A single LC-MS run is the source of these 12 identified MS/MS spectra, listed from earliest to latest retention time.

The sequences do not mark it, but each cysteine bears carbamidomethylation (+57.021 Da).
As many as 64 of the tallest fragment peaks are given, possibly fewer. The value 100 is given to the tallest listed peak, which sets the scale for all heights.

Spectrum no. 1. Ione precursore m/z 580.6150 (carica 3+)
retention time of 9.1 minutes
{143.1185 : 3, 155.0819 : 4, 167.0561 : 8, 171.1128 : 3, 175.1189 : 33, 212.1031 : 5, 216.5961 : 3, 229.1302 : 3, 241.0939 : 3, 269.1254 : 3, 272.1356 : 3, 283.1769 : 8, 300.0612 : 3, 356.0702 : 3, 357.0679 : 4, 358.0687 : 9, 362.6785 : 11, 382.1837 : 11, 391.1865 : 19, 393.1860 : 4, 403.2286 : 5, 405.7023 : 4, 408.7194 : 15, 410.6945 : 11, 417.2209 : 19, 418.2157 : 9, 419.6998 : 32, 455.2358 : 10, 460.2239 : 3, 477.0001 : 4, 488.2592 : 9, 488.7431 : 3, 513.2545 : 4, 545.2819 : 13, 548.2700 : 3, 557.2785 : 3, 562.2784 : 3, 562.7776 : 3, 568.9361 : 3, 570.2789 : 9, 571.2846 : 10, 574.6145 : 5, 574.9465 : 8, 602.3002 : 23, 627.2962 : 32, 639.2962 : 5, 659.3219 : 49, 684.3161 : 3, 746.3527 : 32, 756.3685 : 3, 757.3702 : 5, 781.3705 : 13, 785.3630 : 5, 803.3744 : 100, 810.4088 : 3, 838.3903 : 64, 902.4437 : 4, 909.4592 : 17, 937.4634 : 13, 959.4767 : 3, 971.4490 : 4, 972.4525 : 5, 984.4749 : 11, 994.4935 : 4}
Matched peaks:
175.1189: y1 +R
417.2209: y4 +GAN
488.2592: y5 +A
545.2819: y6 +G
602.3002: y7 +G
659.3219: y8 +G
746.3527: y9 +S
803.3744: y10 +G
902.4437: y11 +V
959.4767: y12 +G
557.2785: y14^2 +PG
513.2545: b7
570.2789: b8 +G
627.2962: b9 +G
362.6785: b10^2 +P
781.3705: b11 +G
391.1865: b11^2
838.3903: b12 +G
419.6998: b12^2
937.4634: b13 +V
994.4935: b14 +G
272.1356: y2-NH3
785.3630: y10-H2O
393.1860: y10-H2O^2
548.2700: y14-H2O^2
382.1837: b11-H2O^2
410.6945: b12-H2O^2
460.2239: b13-H2O^2
488.7431: b14-H2O^2
574.6145: precursor-H2O^3
574.9465: precursor-NH3^3
155.0819: internal GP
212.1031: internal GGP
269.1254: internal GGPG
Putative peptide: GGGRGGAGGPGGVGSGGGAGANR
ID confidence: 99%
Alternatives: nothing close
Error: +1.4 ppm
Species: Frankia alni

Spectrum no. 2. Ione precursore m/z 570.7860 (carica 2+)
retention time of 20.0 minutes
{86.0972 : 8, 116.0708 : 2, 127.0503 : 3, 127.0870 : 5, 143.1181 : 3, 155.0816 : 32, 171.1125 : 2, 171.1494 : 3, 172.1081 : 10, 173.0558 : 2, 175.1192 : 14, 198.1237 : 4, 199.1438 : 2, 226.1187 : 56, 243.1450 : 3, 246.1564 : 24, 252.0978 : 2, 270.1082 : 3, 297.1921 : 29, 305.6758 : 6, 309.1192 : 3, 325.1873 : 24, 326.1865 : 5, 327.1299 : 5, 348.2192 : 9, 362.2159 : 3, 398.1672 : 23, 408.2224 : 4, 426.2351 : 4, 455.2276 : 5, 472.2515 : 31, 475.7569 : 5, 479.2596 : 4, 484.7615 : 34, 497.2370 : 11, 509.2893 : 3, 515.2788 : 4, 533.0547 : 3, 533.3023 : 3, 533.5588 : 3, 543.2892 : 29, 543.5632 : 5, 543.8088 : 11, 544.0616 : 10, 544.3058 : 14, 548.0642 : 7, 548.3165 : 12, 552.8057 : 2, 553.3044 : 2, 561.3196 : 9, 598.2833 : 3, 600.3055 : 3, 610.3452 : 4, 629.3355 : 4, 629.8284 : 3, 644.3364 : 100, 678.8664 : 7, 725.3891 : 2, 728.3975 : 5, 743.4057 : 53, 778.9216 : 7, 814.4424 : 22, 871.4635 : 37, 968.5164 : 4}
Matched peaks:
175.1192: y1 +R
246.1564: y2 +A
472.2515: y4 +PE
543.2892: y5 +A
644.3364: y6 +T
743.4057: y7 +V
814.4424: y8 +A
871.4635: y9 +G
968.5164: y10 +P
484.7615: y10^2
173.0558: b2 +GD
270.1082: b3 +P
327.1299: b4 +G
398.1672: b5 +A
497.2370: b6 +V
598.2833: b7 +T
455.2276: y4-NH3
725.3891: y7-H2O
475.7569: y10-H2O^2
252.0978: b3-H2O
309.1192: b4-H2O
127.0870: internal PG-CO
143.1181: internal AV-CO
155.0816: internal PG
171.1125: internal AV
226.1187: internal PGA
325.1873: internal PGAV
426.2351: internal PGAVT
Putative peptide: GDPGAVTAPEAR
ID confidence: 99%
Alternatives: nothing close
Error: +0.3 ppm
Species: Frankia alni

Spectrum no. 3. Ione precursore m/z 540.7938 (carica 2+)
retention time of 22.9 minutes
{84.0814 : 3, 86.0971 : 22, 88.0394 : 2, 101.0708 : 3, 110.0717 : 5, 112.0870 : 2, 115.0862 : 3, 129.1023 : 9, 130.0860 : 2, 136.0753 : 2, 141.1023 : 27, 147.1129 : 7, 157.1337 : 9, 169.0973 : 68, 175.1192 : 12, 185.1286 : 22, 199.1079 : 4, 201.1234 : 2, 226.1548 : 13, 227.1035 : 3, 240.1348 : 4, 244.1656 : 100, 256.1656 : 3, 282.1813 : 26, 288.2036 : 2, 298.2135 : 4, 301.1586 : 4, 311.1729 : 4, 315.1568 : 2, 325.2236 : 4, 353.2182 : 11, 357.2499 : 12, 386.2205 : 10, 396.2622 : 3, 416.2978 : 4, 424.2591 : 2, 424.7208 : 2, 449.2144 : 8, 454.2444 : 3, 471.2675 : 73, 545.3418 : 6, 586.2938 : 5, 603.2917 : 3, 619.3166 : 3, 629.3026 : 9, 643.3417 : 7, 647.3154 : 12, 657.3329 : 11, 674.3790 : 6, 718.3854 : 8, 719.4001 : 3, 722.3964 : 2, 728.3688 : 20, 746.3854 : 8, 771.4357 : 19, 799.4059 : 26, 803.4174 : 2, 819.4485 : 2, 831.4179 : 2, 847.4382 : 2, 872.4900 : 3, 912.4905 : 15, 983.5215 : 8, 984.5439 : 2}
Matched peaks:
175.1192: y1 +R
471.2675: y4 +PQA
586.2938: y5 +D
657.3329: y6 +A
728.3688: y7 +A
799.4059: y8 +A
912.4905: y9 +L
983.5215: y10 +A
169.0973: b2 +PA
282.1813: b3 +L
353.2182: b4 +A
424.2591: b5 +A
454.2444: y4-NH3
141.1023: a2
325.2236: a4
396.2622: a5
157.1337: internal AL-CO
185.1286: internal AL
256.1656: internal ALA
86.0971: Imm-L/I
88.0394: Imm-D
101.0708: Imm-Q
112.0870: Imm-R-NH3
Putative peptide: PALAAADPQAR
ID confidence: 90%
Alternatives: nothing close
Error: +0.6 ppm
Looks chimeric with: RYEPTVTPEEIRK [z=3] - y1 147.1129, y3 416.2978, b3 449.2144, y4 545.3418, b5 647.3154, y5 674.3790, b6 746.3854, y6 771.4357, y7 872.4900

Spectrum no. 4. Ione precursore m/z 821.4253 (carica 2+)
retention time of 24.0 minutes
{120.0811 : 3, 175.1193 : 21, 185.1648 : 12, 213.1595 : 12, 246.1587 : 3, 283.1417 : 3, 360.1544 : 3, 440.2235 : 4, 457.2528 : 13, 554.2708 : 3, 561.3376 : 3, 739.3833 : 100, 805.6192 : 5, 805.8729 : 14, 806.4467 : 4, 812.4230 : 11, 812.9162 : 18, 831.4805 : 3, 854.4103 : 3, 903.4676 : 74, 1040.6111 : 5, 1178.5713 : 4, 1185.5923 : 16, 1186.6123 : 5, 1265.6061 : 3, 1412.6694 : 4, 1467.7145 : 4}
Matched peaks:
175.1193: y1 +R
246.1587: y2 +A
457.2528: y4 +PN
739.3833: y7 +PAN
854.4103: y8 +D
213.1595: b2 +IV
903.4676: b8
1185.5923: b11 +PAN
1467.7145: b14 +PNA
440.2235: y4-NH3
554.2708: y5-NH3
1178.5713: y11-NH3
1412.6694: y13-NH3
1265.6061: b12-NH3
185.1648: a2
812.4230: precursor-H2O^2
812.9162: precursor-NH3^2
283.1417: internal PAN
120.0811: Imm-F
Putative peptide: IVFSGQRDPANPNAR
ID confidence: 90%
Alternatives: nothing close
Error: -1.4 ppm
Species: Frankia alni

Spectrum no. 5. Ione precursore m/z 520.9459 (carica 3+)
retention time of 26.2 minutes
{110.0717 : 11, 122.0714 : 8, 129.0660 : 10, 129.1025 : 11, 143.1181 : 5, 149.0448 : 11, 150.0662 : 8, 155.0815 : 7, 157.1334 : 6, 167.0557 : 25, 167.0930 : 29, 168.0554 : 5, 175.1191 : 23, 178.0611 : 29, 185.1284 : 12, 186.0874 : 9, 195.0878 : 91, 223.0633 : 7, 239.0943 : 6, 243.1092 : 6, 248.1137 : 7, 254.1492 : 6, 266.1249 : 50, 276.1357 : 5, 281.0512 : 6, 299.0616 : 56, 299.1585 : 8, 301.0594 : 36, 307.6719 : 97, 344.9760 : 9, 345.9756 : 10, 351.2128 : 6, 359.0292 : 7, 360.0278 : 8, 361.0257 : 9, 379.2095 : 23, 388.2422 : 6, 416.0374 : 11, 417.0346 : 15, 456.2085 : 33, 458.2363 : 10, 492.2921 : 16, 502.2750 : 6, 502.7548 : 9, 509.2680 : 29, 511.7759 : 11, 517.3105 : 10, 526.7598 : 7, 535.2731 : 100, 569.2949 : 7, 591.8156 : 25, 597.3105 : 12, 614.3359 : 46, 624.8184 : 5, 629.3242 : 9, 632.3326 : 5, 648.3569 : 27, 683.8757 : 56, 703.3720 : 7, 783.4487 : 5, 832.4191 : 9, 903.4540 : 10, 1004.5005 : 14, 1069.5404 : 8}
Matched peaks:
175.1191: y1 +R
388.2422: y3 +RG
614.3359: y5 +PE
307.6719: y5^2
458.2363: y8^2 +VSD
1069.5404: y10 +PG
535.2731: y10^2
591.8156: y11^2 +L
648.3569: y12^2 +L
683.8757: y13^2 +A
195.0878: b2 +GH
266.1249: b3 +A
379.2095: b4 +L
492.2921: b5 +L
597.3105: y5-NH3
299.1585: y5-NH3^2
526.7598: y10-NH3^2
248.1137: b3-H2O
167.0930: a2
351.2128: a4
155.0815: internal PG
157.1334: internal AL-CO
185.1284: internal AL
254.1492: internal PGV
456.2085: internal PGVSD
110.0717: Imm-H
Putative peptide: GHALLPGVSDPERGR
ID confidence: 99%
Alternatives: nothing close
Error: -0.6 ppm
Species: Frankia alni
Looks chimeric with: AGGQMLTAEADVRDK [z=3] - b2 129.0660, b3 186.0874, y4 517.3105, y5 632.3326, y6 703.3720, y7 832.4191, y8 903.4540, y9 1004.5005

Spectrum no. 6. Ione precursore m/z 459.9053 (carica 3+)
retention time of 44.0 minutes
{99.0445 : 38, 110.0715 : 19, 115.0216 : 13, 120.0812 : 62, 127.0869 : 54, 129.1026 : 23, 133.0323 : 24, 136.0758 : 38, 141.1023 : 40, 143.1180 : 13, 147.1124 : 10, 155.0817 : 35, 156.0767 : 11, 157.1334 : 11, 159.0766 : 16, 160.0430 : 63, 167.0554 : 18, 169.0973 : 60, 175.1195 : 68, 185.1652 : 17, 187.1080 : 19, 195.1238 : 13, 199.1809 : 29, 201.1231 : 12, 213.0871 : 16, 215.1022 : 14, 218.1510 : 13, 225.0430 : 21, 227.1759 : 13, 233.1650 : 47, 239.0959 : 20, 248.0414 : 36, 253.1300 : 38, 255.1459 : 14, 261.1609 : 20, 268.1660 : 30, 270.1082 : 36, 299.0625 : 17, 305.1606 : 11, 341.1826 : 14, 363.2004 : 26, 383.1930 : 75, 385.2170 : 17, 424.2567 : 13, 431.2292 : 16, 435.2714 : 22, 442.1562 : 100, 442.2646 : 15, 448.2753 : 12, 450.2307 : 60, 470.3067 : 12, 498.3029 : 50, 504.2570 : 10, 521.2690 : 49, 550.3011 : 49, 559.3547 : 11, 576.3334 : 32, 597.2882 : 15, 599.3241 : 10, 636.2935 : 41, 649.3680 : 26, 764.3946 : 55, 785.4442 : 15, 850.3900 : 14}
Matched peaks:
175.1195: y1 +R
363.2004: y3 +ST
450.2307: y4 +S
521.2690: y5 +A
636.2935: y6 +D
850.3900: y8 +DV
261.1609: b2 +IF
233.1650: a2
268.1660: internal PAV
383.1930: internal PAVD
597.2882: internal PAVDVD
120.0812: Imm-F
Putative peptide: IFPAVDVDASSTR
ID confidence: 99%
Alternatives: nothing close
Error: +0.3 ppm
Species: Frankia alni

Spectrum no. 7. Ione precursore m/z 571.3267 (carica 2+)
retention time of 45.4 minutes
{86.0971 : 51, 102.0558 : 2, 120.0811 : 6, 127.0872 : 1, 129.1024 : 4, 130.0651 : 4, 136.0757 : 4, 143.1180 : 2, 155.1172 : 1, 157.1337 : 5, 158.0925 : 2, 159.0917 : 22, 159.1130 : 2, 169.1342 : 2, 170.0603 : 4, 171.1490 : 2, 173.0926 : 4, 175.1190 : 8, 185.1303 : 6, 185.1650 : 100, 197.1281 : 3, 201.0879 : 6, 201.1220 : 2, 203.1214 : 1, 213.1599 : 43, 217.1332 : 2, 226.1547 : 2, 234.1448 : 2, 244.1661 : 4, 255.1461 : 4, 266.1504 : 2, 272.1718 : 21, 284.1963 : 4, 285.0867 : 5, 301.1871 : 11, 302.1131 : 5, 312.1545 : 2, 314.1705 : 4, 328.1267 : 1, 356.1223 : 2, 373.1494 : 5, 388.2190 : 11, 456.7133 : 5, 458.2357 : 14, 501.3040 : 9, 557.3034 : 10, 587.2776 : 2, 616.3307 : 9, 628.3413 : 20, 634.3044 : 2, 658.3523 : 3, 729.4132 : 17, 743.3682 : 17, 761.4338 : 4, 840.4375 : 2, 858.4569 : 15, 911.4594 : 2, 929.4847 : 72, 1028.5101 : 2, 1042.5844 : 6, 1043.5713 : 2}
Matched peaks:
244.1661: y2 +PK
301.1871: y3 +G
388.2190: y4 +S
501.3040: y5 +L
616.3307: y6 +D
729.4132: y7 +L
858.4569: y8 +E
929.4847: y9 +A
1042.5844: y10 +L
213.1599: b2 +VL
284.1963: b3 +A
129.1024: y1-H2O
226.1547: y2-H2O
840.4375: y8-H2O
185.1650: a2
157.1337: internal LA-CO
173.0926: internal AE-CO
185.1303: internal LA
201.0879: internal AE
201.1220: internal LS
314.1705: internal LAE
86.0971: Imm-L/I
102.0558: Imm-E
Putative peptide: VLAELDLSGPK
ID confidence: 99%
Alternatives: nothing close
Error: -0.2 ppm
Species: Frankia alni

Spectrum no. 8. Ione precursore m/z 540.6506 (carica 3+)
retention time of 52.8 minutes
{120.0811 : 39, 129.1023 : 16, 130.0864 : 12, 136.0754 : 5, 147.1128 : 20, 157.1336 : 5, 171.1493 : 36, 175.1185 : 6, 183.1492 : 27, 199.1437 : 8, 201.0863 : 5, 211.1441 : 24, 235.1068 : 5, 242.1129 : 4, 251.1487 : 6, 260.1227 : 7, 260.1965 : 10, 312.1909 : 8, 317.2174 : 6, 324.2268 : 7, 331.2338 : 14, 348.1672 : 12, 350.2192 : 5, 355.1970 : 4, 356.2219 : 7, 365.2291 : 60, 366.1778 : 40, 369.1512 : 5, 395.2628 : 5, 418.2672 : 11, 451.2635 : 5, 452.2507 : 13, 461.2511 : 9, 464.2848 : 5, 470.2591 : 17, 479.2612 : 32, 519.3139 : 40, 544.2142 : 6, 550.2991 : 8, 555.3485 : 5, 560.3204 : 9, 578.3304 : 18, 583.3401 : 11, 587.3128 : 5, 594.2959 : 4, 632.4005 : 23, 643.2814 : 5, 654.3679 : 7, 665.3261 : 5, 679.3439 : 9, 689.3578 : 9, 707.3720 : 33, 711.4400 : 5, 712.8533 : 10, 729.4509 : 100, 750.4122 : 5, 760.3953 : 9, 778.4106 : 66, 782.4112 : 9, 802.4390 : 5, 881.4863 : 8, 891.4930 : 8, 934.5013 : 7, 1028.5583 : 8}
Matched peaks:
147.1128: y1 +K
260.1965: y2 +L
331.2338: y3 +A
418.2672: y4 +S
519.3139: y5 +T
632.4005: y6 +L
729.4509: y7 +P
365.2291: y7^2
366.1778: b3 +EVH
479.2612: b4 +I
578.3304: b5 +V
707.3720: b6 +E
778.4106: b7 +A
891.4930: b8 +L
129.1023: y1-H2O
130.0864: y1-NH3
711.4400: y7-H2O
356.2219: y7-H2O^2
348.1672: b3-H2O
461.2511: b4-H2O
560.3204: b5-H2O
689.3578: b6-H2O
760.3953: b7-H2O
451.2635: a4
750.4122: a7
183.1492: internal LP-CO
201.0863: internal EA
211.1441: internal LP
242.1129: internal TSA-H2O
251.1487: internal HI
260.1227: internal TSA
312.1909: internal PLT
324.2268: internal LPL
350.2192: internal VHI
395.2628: internal ALPL
470.2591: internal PLTSA
Putative peptide: EVHIVEALPLTSALK
ID confidence: 99%
Alternatives: nothing close
Error: +0.3 ppm
Species: Frankia alni

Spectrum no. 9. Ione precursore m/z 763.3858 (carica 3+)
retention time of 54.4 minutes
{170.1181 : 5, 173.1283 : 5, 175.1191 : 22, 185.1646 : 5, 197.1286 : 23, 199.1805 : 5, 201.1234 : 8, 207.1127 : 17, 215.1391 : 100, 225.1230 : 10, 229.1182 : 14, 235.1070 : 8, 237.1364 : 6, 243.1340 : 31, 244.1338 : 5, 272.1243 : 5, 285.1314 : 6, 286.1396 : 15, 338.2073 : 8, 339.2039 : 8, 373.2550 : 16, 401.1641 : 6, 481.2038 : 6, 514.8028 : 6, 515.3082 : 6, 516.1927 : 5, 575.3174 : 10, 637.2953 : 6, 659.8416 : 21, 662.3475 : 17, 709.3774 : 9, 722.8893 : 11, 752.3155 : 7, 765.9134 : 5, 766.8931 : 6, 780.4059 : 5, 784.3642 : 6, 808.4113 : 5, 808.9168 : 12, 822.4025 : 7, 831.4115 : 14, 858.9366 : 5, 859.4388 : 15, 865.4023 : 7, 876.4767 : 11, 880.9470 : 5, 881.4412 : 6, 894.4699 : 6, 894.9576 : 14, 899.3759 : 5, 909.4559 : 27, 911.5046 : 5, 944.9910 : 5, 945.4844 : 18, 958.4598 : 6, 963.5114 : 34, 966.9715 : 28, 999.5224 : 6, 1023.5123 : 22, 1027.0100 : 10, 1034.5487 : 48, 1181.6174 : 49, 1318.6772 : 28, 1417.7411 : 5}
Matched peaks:
175.1191: y1 +R
373.2550: y3 +VV
575.3174: y5 +SD
662.3475: y6 +S
876.4767: y8 +LT
963.5114: y9 +S
1034.5487: y10 +A
1181.6174: y11 +F
1318.6772: y12 +H
659.8416: y12^2
1417.7411: y13 +V
709.3774: y13^2
766.8931: y14^2 +D
831.4115: y15^2 +E
880.9470: y16^2 +V
909.4559: y17^2 +G
966.9715: y18^2 +D
1023.5123: y19^2 +L
243.1340: b2 +EI
958.4598: b18^2
822.4025: y15-H2O^2
225.1230: b2-H2O
338.2073: b3-H2O
215.1391: a2
173.1283: internal SL-CO
201.1234: internal SL
229.1182: internal LD
237.1364: internal VH
272.1243: internal DGV
286.1396: internal LDG
401.1641: internal DGVE
481.2038: internal EDVH
881.4412: y16^2+i
Putative peptide: EILDGVEDVHFASLTSSDVVR
ID confidence: 99%
Alternatives: nothing close
Error: +1.0 ppm
Species: Frankia alni

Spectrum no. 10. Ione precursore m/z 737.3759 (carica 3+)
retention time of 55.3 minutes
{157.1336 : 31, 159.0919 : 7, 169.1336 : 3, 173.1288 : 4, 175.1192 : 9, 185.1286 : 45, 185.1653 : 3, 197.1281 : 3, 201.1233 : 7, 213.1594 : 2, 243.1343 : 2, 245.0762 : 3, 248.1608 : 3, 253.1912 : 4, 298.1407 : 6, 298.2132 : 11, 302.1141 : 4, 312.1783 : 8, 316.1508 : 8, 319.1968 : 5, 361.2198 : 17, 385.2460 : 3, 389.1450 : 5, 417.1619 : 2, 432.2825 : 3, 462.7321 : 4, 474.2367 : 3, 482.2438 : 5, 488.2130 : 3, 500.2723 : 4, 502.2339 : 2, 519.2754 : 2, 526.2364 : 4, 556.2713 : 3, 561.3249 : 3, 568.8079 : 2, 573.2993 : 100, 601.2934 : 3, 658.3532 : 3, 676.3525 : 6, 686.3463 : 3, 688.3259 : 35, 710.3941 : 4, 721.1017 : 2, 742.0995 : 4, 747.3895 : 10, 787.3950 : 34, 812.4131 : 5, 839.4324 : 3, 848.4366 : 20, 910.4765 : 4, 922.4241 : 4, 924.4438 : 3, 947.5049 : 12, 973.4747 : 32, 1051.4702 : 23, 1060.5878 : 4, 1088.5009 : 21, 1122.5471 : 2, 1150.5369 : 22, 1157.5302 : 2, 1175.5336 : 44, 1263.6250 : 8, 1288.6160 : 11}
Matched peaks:
248.1608: y2 +TK
319.1968: y3 +A
432.2825: y4 +I
561.3249: y5 +E
676.3525: y6 +D
747.3895: y7 +A
848.4366: y8 +T
947.5049: y9 +V
1060.5878: y10 +L
922.4241: b9
1051.4702: b10 +E
526.2364: b10^2
1150.5369: b11 +V
1263.6250: b12 +L
1122.5471: a11
385.2460: internal LVTA
417.1619: internal TADE
Putative peptide: AATTHPDIDEVLVTADEIATK
ID confidence: 99%
Alternatives: nothing close
Error: -2.5 ppm
Species: Frankia alni

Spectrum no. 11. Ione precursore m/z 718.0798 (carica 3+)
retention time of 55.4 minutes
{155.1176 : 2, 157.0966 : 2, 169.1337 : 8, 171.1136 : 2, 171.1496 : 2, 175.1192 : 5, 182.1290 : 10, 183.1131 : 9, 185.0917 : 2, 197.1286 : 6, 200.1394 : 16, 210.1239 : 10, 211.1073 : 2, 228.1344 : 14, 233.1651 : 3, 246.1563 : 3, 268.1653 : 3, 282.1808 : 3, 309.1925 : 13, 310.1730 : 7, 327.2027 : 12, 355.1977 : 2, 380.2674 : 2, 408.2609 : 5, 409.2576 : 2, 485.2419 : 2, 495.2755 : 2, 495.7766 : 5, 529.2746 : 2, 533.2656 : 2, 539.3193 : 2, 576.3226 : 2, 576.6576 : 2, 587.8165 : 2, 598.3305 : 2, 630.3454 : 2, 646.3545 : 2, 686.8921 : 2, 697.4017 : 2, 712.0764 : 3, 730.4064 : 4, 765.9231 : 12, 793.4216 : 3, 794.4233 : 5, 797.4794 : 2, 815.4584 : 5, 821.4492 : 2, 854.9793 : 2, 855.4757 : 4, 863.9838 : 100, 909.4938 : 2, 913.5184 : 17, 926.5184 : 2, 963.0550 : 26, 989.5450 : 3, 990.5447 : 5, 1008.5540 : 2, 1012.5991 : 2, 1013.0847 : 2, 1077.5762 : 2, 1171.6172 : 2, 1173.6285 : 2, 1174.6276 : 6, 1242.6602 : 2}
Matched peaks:
175.1192: y1 +R
797.4794: y8
926.5184: y9 +E
630.3454: y12^2 +AYV
686.8921: y13^2 +L
730.4064: y14^2 +S
765.9231: y15^2 +A
815.4584: y16^2 +V
863.9838: y17^2 +P
913.5184: y18^2 +V
963.0550: y19^2 +V
228.1344: b2 +QV
327.2027: b3 +V
909.4938: y9-NH3
1008.5540: y10-NH3
1171.6172: y11-NH3
1242.6602: y12-NH3
854.9793: y17-H2O^2
855.4757: y17-NH3^2
210.1239: b2-H2O
211.1073: b2-NH3
309.1925: b3-H2O
310.1730: b3-NH3
408.2609: b4-H2O
200.1394: a2
712.0764: precursor-H2O^3
169.1337: internal VP-CO
171.1136: internal VA
197.1286: internal VP
268.1653: internal PVA
355.1977: internal PVAS
539.3193: internal PVASLA
Putative peptide: QVVVPVASLAYVEIAAGGPRR
ID confidence: 99%
Alternatives: nothing close
Error: +0.5 ppm
Species: Frankia alni

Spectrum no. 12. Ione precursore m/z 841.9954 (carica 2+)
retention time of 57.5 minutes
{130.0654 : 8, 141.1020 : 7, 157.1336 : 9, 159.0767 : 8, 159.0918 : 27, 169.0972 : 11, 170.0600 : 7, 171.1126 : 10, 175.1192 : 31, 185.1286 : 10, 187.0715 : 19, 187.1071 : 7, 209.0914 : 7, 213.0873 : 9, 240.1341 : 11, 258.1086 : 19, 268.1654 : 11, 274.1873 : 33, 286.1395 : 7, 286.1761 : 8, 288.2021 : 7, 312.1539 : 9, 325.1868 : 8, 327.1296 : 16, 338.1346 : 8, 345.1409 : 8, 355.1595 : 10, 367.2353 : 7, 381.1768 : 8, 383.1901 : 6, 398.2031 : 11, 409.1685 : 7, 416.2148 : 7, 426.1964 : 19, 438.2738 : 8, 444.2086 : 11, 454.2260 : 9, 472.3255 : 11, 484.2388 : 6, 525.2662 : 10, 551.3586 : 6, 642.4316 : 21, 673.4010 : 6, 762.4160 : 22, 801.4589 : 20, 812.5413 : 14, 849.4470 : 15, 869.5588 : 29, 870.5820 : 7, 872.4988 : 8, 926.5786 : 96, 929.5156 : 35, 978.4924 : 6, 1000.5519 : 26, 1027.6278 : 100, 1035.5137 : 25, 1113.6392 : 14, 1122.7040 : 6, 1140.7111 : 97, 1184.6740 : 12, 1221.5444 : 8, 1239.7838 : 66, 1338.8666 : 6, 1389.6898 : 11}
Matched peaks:
175.1192: y1 +R
288.2021: y2 +L
472.3255: y4 +AL
642.4316: y6 +GI
812.5413: y8 +GI
869.5588: y9 +G
926.5786: y10 +G
1027.6278: y11 +T
1140.7111: y12 +L
1239.7838: y13 +V
187.0715: b2 +GE
258.1086: b3 +A
345.1409: b4 +S
444.2086: b5 +V
1122.7040: y12-H2O
327.1296: b4-H2O
426.1964: b5-H2O
525.2662: b6-H2O
159.0767: a2
416.2148: a5
157.1336: internal IA-CO
169.0972: internal SV-H2O
185.1286: internal IA
187.1071: internal SV
268.1654: internal SVV-H2O
286.1761: internal SVV
Putative peptide: GEASVVLTGGGIGIALLR
ID confidence: 99%
Alternatives: nothing close
Error: +2.1 ppm
Species: Frankia alni
Looks chimeric with: GLLTLALAGAGAAGTVAVR [z=2] - b2 171.1126, y2 274.1873, y7 673.4010, y9 801.4589, y10 872.4988, y11 929.5156, y12 1000.5519, y13 1113.6392, y14 1184.6740

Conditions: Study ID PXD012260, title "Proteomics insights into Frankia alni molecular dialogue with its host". Sample from Frankia alni ACN14a. The digestion used trypsin. The instrument used was Q Exactive.